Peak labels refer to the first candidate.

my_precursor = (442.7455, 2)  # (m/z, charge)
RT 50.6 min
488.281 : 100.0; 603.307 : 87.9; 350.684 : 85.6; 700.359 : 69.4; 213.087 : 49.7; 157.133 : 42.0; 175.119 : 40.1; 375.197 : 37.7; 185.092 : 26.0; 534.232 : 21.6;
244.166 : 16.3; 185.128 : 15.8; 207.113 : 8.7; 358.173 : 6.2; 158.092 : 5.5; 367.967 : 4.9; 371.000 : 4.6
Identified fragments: y(1) (175.119); y(3) (375.197); y(4) (488.281); y(5) (603.307); y(6) (700.359); y(6) 2+ (350.684); b(2) (185.128); y(1)-NH3 (158.092); y(3)-NH3 (358.173); a(2) (157.133); int(PD-CO) (185.092); int(PD) (213.087)
Sequence: LAPDIAER, very high
PTMs: none
Elemental formula: C38H65N11O13
Error: +0.1 ppm
From protein: Uracil phosphoribosyltransferase (upp, Q9HVE6)
Order not shown by the fragments: L1-A2, A6-E7

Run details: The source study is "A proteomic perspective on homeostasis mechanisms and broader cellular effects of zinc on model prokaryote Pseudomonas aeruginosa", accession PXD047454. Species of origin: Pseudomonas aeruginosa PAO1. Protease used: trypsin. The experiment used Q Exactive as its mass spectrometer.